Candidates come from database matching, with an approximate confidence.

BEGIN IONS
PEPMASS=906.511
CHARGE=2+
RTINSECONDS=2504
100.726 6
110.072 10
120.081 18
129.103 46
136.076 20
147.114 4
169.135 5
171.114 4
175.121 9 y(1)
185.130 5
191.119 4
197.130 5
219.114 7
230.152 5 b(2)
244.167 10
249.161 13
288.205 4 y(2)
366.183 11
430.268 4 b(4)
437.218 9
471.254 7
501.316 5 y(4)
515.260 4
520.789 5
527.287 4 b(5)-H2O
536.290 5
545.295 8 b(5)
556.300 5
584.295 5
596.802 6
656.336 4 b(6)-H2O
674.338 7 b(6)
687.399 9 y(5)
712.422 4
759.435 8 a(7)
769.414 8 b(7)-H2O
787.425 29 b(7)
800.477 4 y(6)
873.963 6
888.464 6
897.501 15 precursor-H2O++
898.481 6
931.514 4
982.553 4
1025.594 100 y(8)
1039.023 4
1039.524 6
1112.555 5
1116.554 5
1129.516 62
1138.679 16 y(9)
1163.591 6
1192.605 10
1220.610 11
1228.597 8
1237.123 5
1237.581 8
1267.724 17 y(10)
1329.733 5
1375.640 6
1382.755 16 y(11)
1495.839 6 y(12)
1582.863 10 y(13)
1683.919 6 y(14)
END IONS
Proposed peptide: KTSLDELPQLWNVLR, probability 99%
PTMs: none
Elemental formula: C82H134N22O24
Theoretical neutral mass: 1810.9941 Da
Explained intensity: 44%
Bond coverage: 12 of 14
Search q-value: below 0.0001
Species: Nitratidesulfovibrio vulgaris
Order not shown by the fragments: P8-Q9, N12-V13
Likely interfering peptide: AFFAFVPQLDEGEEGR [z=2] - 219.114: b(2), 366.183: b(3), 437.218: b(4), 584.295: b(5), 1129.516: y(10), 1228.597: y(11)

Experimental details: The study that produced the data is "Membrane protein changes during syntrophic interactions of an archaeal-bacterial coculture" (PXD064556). The study's record names Nitratidesulfovibrio vulgaris str. Hildenborough and Methanococcus maripaludis S2. Conditions of this sample: material: whole cells; medium: CCMA medium, anaerobic, 37 °C; time: stationary phase. The proteins had been digested by trypsin. The measurements used Orbitrap Exploris 480 as the mass spectrometer and HCD for fragmentation.